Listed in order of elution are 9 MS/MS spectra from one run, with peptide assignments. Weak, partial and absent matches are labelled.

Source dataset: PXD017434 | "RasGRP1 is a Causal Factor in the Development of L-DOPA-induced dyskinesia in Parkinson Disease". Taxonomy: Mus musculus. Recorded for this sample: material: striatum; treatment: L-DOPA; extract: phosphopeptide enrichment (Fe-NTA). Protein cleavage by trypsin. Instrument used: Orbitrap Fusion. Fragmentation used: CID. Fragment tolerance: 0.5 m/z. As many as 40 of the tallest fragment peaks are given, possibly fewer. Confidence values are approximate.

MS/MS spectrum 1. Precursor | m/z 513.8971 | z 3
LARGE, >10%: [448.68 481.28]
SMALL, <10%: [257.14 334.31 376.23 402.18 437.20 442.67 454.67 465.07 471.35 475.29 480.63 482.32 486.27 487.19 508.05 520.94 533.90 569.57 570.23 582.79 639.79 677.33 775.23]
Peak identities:
334.31 y4 2+
402.18 b2
465.07 b7-H3PO4 2+
481.28 precursor-H3PO4 3+
508.05 precursor-H2O 3+
520.94 y7-H3PO4 2+
775.23 b5-H3PO4
Best candidate: (tmt)-GDS(ph)HS(ph)PGHK(tmt)
Certainty: 0.99

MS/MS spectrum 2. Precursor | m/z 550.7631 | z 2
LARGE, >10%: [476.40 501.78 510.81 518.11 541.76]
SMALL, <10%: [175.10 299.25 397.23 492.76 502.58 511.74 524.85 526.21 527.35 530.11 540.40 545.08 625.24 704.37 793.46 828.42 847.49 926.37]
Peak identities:
175.10 y1
476.40 y4
501.78 precursor-H3PO4 2+
527.35 b3-H3PO4
541.76 precursor-H2O 2+
625.24 b3
704.37 y6
793.46 b5-H2O
828.42 b6-H3PO4
926.37 b6
Best candidate: (tmt)-S(ph)LDSVDR
Certainty: 0.95

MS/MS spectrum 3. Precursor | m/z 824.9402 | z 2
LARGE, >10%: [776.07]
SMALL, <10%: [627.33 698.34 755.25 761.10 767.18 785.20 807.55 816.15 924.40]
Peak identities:
627.33 b5-H3PO4
776.07 precursor-H3PO4 2+
816.15 precursor-H2O 2+
Best candidate: (tmt)-GLASS(ph)PTGGALRPR
Certainty: 0.45
Could also be: (tmt)-GLAS(ph)SPTGGALRPR, probability 0.10
The peaks do not settle the modification site.

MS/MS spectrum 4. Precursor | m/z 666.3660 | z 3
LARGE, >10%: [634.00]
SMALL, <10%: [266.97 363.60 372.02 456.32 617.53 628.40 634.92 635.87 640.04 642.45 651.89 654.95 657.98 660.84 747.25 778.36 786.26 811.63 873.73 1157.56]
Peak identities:
372.02 y4 2+
628.40 b10 2+ or y3-NH3
634.00 precursor-H3PO4 3+
811.63 y5-H3PO4
1157.56 b10-H3PO4
Best candidate: (tmt)-QEVTGSSAVS(ph)PIRK(tmt)
Certainty: 0.25
Could also be: (tmt)-QEVT(ph)GSSAVSPIRK(tmt), probability 0.15; (tmt)-QEVTGS(ph)SAVSPIRK(tmt), probability 0.10; (tmt)-QEVTGSS(ph)AVSPIRK(tmt), probability 0.05
The peaks do not settle the modification site.

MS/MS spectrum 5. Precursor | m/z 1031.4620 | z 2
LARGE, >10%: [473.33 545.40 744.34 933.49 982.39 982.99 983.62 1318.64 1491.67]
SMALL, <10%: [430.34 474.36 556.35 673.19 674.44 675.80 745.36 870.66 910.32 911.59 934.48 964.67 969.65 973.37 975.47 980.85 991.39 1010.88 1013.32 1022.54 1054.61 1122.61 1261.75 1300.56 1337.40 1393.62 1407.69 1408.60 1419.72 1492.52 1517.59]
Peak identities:
430.34 b2
473.33 y2
474.36 y2 iso1
545.40 b3
556.35 y3-H3PO4
744.34 b6
745.36 b6 iso1
870.66 y5
982.39 precursor-H3PO4 2+
1022.54 precursor-H2O 2+
1054.61 y7
1261.75 b11-H2O
1300.56 y9-H2O
1318.64 y9
1419.72 y12-H3PO4
1491.67 b13-H3PO4
1492.52 b13-H3PO4 iso1
1517.59 y12
Best candidate: (tmt)-AEDGAAPS(ph)PSSET(ph)PK(tmt)
Certainty: 0.95

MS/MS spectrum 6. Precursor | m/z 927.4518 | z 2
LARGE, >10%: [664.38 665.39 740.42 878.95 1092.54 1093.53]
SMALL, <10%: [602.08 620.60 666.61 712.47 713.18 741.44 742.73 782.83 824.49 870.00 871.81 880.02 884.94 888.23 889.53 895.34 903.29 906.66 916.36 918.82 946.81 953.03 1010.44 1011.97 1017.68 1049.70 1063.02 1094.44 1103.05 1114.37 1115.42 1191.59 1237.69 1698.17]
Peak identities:
664.38 y6
712.47 a6
740.42 b6
741.44 b6 iso1
878.95 precursor-H3PO4 2+
1092.54 b10-H3PO4
1114.37 y10
Best candidate: (tmt)-GEGPAVPGDT(ph)PPPTPR
Certainty: 0.90

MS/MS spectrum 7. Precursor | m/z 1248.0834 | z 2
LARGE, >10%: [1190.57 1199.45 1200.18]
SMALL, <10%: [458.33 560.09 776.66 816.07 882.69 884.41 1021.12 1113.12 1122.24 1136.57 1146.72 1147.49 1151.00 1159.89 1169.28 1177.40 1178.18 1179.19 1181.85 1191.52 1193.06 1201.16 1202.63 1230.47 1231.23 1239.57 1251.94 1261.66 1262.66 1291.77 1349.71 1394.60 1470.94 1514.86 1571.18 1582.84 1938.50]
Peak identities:
458.33 y4
884.41 b7-H3PO4
1136.57 b9-H3PO4
1146.72 y11
1199.45 precursor-H3PO4 2+
1261.66 y12
1349.71 b10
1582.84 y15-H3PO4
Best candidate: (tmt)-EAGLSQS(ph)HDDLSNTTATPSVR
Certainty: 0.60
Could also be: (tmt)-EAGLS(ph)QSHDDLSNTTATPSVR, probability 0.25
The peaks do not settle the modification site.

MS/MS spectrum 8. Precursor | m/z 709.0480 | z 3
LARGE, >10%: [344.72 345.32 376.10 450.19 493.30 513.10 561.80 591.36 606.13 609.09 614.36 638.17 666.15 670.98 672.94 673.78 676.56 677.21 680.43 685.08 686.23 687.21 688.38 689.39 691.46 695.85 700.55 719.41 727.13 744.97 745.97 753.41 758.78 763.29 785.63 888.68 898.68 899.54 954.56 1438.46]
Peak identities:
344.72 y5 2+
376.10 y1
493.30 y8 2+
561.80 b9-H2O 2+
591.36 y4
614.36 b10 2+
676.56 precursor-H3PO4 3+
688.38 y5
689.39 y5 iso1
785.63 b6-H3PO4
898.68 y7
899.54 y7 iso1
954.56 b7
Best candidate: (tmt)-SVS(ph)SNVASVSPIPAGSK(tmt)
Certainty: 0.45
Could also be: (tmt)-SVSS(ph)NVASVSPIPAGSK(tmt), probability 0.40; (tmt)-S(ph)VSSNVASVSPIPAGSK(tmt), probability 0.10
The peaks do not settle the modification site.

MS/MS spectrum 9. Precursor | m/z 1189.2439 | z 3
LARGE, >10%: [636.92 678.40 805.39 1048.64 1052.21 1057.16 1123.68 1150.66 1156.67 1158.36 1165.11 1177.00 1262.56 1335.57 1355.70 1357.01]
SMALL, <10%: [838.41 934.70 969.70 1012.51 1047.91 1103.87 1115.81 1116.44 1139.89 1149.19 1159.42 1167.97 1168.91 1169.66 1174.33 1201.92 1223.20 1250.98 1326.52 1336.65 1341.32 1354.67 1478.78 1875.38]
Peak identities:
636.92 b8 2+
678.40 b9-H3PO4 2+
805.39 y7
1047.91 y19-H2O 2+
1057.16 y19 2+
1103.87 b17-H3PO4 2+
1139.89 b7-H2O
1156.67 precursor-H3PO4 3+
1262.56 y11
1355.70 b9-H3PO4
1478.78 y13
Best candidate: (tmt)-DTSLPK(tmt)GDT(ph)PPPETITDTNLETPSDTER
Certainty: 0.35
Could also be: (tmt)-DTS(ph)LPK(tmt)GDTPPPETITDTNLETPSDTER, probability 0.25; (tmt)-DT(ph)SLPK(tmt)GDTPPPETITDTNLETPSDTER, probability 0.10; (tmt)-DTSLPK(tmt)GDTPPPET(ph)ITDTNLETPSDTER, probability 0.10
The peaks do not settle the modification site.